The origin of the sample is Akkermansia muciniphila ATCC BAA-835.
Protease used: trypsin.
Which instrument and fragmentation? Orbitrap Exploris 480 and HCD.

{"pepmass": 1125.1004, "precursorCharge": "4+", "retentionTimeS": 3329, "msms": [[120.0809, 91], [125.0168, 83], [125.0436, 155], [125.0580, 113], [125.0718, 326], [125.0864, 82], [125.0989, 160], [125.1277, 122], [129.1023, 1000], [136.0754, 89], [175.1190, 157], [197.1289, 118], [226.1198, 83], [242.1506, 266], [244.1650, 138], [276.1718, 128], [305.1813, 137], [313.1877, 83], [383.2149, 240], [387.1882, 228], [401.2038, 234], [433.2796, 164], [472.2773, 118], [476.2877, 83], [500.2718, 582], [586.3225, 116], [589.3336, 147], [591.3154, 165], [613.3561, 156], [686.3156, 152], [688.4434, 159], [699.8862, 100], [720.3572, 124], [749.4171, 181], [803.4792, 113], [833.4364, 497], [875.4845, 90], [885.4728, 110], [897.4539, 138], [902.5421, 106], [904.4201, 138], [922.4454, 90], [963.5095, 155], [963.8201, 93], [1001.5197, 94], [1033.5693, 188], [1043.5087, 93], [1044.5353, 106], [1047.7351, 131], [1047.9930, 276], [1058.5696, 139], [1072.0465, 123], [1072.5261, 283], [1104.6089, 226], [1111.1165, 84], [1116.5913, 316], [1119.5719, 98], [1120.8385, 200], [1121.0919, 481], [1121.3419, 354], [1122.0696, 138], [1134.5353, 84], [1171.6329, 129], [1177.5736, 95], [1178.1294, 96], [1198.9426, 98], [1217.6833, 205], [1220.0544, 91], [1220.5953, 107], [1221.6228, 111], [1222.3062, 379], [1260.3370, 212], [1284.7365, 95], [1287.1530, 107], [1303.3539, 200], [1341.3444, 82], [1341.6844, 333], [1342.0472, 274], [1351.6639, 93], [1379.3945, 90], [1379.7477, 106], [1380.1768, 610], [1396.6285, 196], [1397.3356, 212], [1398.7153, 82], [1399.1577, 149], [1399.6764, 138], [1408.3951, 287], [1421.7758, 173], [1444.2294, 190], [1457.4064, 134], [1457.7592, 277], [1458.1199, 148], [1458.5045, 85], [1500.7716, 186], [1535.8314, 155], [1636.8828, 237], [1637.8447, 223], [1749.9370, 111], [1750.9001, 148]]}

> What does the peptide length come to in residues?
40 residues in total.

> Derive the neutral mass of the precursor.
4496.372 Da, the result of (m/z minus 1.00728) times 4.

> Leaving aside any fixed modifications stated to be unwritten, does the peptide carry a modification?
No, none.

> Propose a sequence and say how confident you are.
KFSIDELPQLINVLKGEMSLVGPRPLPVYETEAFTSDAHR, 99%

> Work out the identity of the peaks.
y25++ (1380.1768) | b7 (833.4364) | precursor-NH3++++ M+1 (1121.0919) | b33+++ (1222.3062) | precursor-NH3++++ M+2 (1121.3419) | y36+++ M+1 (1341.6844) | y3 (383.2149) | precursor-NH3++++ (1120.8385) | y26++ (1444.2294) | y27++ (1500.7716) | b13++ (749.4171) | b5 (591.3154) | y1 (175.1190) | y6 (686.3156) | b9 (1058.5696) | y8 (904.4201) | b10 (1171.6329) | b2 (276.1718) | b6 (720.3572) | y19++ (1072.0465) | b10++ (586.3225) | y22++ (1221.6228) | y23++ (1287.1530) | b12++ (699.8862) | y21++ (1178.1294) | b11 (1284.7365) | y18++ (1043.5087) | y24++ (1351.6639) | immonium F (120.0809) | immonium Y (136.0754) | y10 (1134.5353) | b4 (476.2877) | y36+++ (1341.3444)
Apparently also in the isolation window: ITDAVITNGFLAMVDAAIKTGK, charge 2, m/z 1125.12; its peaks: y3 (305.1813) | b4 (401.2038) | y4 (433.2796) | b5 (500.2718) | b6 (613.3561) | b9 (885.4728) | y10 (1033.5693) | y11 (1104.6089) | y14 (1421.7758) | y15 (1535.8314) | y16 (1636.8828)